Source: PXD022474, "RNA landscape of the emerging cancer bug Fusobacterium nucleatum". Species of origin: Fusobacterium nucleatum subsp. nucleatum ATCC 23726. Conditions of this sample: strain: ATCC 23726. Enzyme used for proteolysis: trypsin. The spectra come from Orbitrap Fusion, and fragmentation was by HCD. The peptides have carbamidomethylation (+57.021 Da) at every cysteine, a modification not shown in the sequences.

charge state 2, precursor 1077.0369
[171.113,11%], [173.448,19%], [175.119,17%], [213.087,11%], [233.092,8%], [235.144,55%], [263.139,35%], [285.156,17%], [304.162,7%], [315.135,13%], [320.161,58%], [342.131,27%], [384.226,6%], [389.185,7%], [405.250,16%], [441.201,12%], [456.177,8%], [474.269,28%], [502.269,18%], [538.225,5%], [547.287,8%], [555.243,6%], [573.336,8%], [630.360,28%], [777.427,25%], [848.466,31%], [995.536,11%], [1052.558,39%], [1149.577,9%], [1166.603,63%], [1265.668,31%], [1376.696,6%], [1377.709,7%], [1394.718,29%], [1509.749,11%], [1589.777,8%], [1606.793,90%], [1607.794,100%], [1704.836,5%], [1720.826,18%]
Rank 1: YVGLNPDEVNGFAFGVGIER
Confidence in the match: 99%
Mods: none; Monoisotopic mass: 2152.0589 Da; Bonds covered: 17 of 19; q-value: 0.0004; Measured neutral mass: 2152.059 Da; Residues whose order the peaks leave open: Y1-V2, G17-I18
Fragment matches:
171.113	GL internal
175.119	y1
213.087	PD internal
235.144	a2
263.139	b2
285.156	GLN internal
304.162	y2
320.161	b3
342.131	PDE internal
384.226	VGLN internal
441.201	PDEV internal
456.177	NPDE internal
474.269	y4
547.287	b5
555.243	PDEVN internal
573.336	y5
630.360	y6
777.427	y7
848.466	y8
995.536	y9
1052.558	y10
1149.577	y11-NH3
1166.603	y11
1265.668	y12
1376.696	y13-H2O
1377.709	y13-H2O M+1
1394.718	y13
1509.749	y14
1589.777	y15-NH3
1606.793	y15
1607.794	y15 M+1
1720.826	y16